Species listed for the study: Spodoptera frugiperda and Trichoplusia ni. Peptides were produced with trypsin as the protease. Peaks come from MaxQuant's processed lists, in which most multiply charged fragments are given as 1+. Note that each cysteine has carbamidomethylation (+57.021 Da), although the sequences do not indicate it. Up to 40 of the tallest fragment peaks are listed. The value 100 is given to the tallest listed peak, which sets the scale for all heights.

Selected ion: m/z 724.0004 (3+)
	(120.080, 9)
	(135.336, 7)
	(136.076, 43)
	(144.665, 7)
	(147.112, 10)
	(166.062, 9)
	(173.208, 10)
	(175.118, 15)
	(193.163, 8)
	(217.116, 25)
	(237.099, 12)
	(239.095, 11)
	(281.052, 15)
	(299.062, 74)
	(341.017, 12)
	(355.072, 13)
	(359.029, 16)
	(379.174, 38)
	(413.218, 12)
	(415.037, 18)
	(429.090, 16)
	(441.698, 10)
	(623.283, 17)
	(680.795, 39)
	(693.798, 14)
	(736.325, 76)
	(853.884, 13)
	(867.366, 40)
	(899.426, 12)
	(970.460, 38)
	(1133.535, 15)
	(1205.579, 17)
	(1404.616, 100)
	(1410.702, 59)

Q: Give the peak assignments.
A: {"y1+": 147.112, "y3+": 413.218, "y7+": 899.426, "y8+": 970.460, "y9+": 1133.535, "b1+": 166.062, "b2+": 237.099, "b4+": 379.174, "b7+": 736.325, "b8+": 867.366, "y7-NH3++": 441.698, "imm. Y": 136.076}

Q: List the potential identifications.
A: {"[Formyl]-HAAAIEDMVAYAQETQHEK": "85%"}

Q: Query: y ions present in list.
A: y1, y3, y7, y8 and y9.

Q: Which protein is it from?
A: 26S proteasome non-ATPase regulatory subunit 1 (LOC118267453, A0A2H1W0Q6, Spodoptera frugiperda), residues 528 to 546.

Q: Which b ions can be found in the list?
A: b1, b2, b4, b7 and b8.